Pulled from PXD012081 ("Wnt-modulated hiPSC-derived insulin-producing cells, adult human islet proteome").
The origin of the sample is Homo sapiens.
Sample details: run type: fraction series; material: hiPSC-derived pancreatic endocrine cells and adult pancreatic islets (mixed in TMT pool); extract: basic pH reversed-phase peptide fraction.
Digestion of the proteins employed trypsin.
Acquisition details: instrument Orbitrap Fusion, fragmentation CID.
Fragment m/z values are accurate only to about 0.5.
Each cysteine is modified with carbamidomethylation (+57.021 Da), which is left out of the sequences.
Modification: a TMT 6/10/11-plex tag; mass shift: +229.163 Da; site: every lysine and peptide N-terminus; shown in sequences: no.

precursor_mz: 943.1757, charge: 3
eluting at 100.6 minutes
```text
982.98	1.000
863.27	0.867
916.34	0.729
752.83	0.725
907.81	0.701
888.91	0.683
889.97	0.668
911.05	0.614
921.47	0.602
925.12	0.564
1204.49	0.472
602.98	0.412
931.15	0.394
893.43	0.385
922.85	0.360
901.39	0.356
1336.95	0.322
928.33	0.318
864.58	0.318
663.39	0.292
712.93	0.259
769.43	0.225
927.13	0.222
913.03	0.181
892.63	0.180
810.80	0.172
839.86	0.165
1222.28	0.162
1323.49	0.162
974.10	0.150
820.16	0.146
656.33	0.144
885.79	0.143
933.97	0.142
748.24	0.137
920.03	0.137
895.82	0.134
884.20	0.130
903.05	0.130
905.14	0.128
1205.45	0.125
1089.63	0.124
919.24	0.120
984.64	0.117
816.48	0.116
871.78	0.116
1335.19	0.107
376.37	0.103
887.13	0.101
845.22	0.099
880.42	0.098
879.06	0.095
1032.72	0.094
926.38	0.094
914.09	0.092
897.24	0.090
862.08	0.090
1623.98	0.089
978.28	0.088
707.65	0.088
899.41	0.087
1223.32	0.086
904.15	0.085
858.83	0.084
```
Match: AFNSVDPTFDNSVPSKSEAK
Assignment confidence: 90%
Next best: nothing close
Modified residues: only the fixed ones
Theoretical neutral mass: 2826.5008 Da
Error: +1.6 ppm
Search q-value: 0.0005
From protein: DnaJ homolog subfamily C member 2 (DNAJC2, Q99543)
Precursor neutral mass: 2826.505 Da
Fragment ions:
y1: 376.37
y4: 663.39
y7: 1204.49
y7^2+: 602.98
y10^2+: 752.83
y11^2+: 810.80
y12^2+: 884.20
y14^2+: 982.98
b5: 748.24
b6: 863.27
b10: 1323.49
y14-H2O^2+: 974.10
b6-H2O: 845.22
y7 isotope: 1205.45